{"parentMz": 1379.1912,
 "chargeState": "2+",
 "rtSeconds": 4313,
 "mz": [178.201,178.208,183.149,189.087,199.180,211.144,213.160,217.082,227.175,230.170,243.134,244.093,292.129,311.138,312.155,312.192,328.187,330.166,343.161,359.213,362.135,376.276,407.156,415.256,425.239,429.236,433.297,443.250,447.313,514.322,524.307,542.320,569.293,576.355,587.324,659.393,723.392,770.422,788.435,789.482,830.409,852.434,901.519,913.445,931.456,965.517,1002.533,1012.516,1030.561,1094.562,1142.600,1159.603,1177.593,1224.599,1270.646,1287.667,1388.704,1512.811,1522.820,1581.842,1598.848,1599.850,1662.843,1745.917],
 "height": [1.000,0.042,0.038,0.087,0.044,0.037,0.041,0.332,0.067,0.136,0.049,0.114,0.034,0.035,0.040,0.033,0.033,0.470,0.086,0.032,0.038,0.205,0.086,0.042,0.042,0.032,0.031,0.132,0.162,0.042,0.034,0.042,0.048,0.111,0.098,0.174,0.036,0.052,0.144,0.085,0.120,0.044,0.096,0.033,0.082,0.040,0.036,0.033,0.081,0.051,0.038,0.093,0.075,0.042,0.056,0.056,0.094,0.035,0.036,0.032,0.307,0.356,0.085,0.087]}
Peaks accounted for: a2 = 189.087; b2 = 217.082; whole tag = 230.170; b3-H2O = 312.155; internal PLT = 312.192; internal LVD = 328.187; b3 = 330.166; internal VDQ = 343.161; y1 = 376.276; internal DQY = 407.156; a4 = 415.256; b4-H2O = 425.239; b4 = 443.250; y2 = 447.313; a5 = 514.322; b5-H2O = 524.307; b5 = 542.320; internal PLTQE = 569.293; y3 = 576.355; y4-CH4SO = 659.393; y4 = 723.392; y5-CH4SO = 788.435; y5 = 852.434; y6-CH4SO = 901.519; y6 = 965.517; y7-CH4SO = 1030.561; y7 = 1094.562; y8-CH4SO = 1159.603; b11-H2O = 1287.667; b12-H2O = 1388.704; y12-CH4SO = 1598.848; y12-CH4SO isotope = 1599.850; y12 = 1662.843; y13-CH4SO = 1745.917
Candidates, best first:
1) SELLVDQYFPLTQEELEM(ox)EAK(tmt) 0.99
Calculated monoisotopic mass: 2756.3669 Da
Protein match: Perilipin-2 (Plin2, P43883)
Protein's organism: Mus musculus
Residues the ladder does not order: S1-E2, D6-F9, P10-E14

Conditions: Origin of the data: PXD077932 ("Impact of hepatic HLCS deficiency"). The sample was prepared from Mus musculus. The sample: run type: fraction series; material: liver; genotype: Hlcs floxed; time: 24 h fasted; tmt mix: eGFP-injected control and iCre-injected Hlcs liver knockout; fraction: 19. Proteins were digested with trypsin. Note that the data were acquired on Orbitrap Fusion Lumos with HCD fragmentation.